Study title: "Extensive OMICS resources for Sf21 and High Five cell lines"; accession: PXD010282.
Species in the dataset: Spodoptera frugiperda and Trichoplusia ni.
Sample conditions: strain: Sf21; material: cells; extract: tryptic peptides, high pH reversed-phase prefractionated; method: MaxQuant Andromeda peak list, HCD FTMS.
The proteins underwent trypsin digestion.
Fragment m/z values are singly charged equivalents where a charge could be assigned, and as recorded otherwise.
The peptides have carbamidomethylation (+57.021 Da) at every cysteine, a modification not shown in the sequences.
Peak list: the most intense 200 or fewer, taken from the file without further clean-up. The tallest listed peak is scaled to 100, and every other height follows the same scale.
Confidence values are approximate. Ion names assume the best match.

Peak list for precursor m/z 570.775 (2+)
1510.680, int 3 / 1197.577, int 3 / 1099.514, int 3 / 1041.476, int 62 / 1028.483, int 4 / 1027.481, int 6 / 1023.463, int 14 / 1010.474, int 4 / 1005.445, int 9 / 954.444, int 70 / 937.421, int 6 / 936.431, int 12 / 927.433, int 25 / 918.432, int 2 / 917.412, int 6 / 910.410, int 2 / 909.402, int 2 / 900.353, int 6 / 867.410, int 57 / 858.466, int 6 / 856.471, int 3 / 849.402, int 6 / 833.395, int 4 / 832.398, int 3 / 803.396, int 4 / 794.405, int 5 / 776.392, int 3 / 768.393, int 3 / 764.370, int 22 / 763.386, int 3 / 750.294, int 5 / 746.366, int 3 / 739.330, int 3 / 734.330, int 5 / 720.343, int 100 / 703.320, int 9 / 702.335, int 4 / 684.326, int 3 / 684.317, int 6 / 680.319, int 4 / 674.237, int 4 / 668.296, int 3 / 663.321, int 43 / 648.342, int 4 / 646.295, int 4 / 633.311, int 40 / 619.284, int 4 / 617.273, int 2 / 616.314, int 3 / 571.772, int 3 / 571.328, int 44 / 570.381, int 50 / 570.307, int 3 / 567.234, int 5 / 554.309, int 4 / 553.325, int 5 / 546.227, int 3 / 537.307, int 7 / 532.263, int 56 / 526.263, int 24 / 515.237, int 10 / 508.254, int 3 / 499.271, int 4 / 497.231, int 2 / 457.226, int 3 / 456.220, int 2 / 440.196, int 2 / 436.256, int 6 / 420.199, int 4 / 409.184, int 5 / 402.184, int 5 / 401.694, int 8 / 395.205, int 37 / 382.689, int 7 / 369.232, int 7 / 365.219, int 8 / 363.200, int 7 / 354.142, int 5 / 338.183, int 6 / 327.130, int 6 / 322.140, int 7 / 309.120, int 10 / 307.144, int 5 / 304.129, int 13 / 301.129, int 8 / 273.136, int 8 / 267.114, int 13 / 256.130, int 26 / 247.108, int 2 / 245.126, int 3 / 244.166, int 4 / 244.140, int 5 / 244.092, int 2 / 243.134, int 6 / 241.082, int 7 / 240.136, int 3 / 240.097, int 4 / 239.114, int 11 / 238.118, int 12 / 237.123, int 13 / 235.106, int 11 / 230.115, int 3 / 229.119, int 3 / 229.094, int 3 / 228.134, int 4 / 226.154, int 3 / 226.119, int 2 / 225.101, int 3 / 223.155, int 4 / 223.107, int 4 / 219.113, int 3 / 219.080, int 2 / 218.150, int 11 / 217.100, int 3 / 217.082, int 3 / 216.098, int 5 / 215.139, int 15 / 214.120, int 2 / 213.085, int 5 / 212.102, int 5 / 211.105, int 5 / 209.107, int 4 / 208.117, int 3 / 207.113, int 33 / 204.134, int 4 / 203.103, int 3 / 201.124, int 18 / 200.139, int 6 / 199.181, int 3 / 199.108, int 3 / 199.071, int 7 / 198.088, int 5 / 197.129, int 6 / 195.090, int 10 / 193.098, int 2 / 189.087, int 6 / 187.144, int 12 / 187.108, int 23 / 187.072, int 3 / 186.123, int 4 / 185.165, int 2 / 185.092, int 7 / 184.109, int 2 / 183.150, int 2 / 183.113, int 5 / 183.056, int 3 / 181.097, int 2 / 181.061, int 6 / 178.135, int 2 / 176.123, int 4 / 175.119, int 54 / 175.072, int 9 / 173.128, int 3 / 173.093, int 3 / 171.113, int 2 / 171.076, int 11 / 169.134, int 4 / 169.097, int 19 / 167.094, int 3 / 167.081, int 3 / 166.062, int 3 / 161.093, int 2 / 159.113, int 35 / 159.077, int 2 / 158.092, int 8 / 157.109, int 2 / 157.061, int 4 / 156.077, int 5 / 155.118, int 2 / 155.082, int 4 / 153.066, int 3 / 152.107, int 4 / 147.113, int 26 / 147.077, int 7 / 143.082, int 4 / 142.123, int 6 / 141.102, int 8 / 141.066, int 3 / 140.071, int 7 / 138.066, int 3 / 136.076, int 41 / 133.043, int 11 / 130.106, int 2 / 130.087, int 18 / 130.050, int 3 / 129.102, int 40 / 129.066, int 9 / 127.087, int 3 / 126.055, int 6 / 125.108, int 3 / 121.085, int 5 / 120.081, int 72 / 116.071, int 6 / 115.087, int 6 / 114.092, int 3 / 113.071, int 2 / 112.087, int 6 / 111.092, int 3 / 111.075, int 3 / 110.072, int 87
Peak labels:
  110.072 immonium H
  111.075 immonium H M+1
  112.087 immonium R-NH3
  120.081 immonium F
  121.085 immonium F M+1
  136.076 immonium Y
  147.077 SS-CO internal
  157.061 SS-H2O internal
  157.109 y1-H2O
  158.092 y1-NH3
  159.113 a2
  161.093 ST-CO internal
  167.094 HG-CO internal
  169.097 b2-H2O
  171.076 ST-H2O internal
  175.072 SS internal
  175.119 y1
  176.123 y1 M+1
  187.108 b2
  189.087 ST internal
  195.090 HG internal
  207.113 SF-CO internal
  208.117 SF-CO internal M+1
  235.106 SF internal
  239.114 TH internal
  256.130 b3-H2O
  304.129 SSF-H2O internal
  322.140 SSF internal
  338.183 y2
  395.205 y3
  402.184 b8++
  515.237 y4-NH3
  532.263 y4
  633.311 y5
  702.335 y6-H2O
  703.320 y6-NH3
  720.343 y6
  849.402 y7-H2O
  867.410 y7
  936.431 y8-H2O
  937.421 y8-NH3
  954.444 y8
  1023.463 y9-H2O
  1041.476 y9
Best match: VSSFSTHGYR - 0.99
Formula: C50H73N15O16
Theoretical neutral mass: 1139.5360 Da
Matched intensity: 51%
Bond coverage: 9 of 9
Observed mass: 1139.535 Da
Order not shown by the fragments: none